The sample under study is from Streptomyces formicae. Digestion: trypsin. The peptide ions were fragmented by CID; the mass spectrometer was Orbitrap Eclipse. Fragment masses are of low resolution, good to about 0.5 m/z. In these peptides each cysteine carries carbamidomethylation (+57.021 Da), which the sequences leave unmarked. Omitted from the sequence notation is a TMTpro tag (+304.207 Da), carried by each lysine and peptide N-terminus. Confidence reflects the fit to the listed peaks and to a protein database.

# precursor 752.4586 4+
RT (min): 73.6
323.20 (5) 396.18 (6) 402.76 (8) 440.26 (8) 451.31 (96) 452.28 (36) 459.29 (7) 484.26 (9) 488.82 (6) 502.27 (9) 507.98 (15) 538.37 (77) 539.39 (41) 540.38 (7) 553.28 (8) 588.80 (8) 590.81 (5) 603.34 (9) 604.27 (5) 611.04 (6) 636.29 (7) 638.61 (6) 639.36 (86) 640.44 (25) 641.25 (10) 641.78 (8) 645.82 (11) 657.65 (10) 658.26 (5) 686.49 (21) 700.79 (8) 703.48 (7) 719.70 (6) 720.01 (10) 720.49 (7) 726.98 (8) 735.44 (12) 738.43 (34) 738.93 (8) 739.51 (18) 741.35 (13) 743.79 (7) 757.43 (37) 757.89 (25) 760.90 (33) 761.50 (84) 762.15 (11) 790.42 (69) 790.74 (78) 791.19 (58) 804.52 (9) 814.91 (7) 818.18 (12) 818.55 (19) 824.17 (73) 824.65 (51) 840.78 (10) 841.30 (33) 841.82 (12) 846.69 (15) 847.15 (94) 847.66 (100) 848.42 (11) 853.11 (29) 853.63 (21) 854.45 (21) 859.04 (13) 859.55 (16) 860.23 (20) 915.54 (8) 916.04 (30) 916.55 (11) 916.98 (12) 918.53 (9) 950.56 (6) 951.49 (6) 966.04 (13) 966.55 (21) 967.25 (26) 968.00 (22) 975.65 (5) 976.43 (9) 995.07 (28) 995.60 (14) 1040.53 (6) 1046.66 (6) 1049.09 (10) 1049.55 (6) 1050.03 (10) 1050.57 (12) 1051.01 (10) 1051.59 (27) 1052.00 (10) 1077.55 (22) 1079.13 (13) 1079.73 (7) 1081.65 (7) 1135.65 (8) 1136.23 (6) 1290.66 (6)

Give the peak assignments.
451.31 y1 | 452.28 y1 M+1 | 502.27 b2-H2O | 538.37 y2 | 639.36 y3 | 640.44 y3 M+1 | 720.49 y4-H2O | 738.43 y4 | 760.90 b10(2+) | 804.52 b5 | 859.04 b12(2+) | 916.04 b13(2+) | 966.55 b14(2+) | 995.07 b15(2+) | 1079.13 b17(2+) | 1290.66 y10

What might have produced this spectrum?
TNANVIGGGKPVLTGPAIVTSK
Chance of being right: 99%
Also possible: none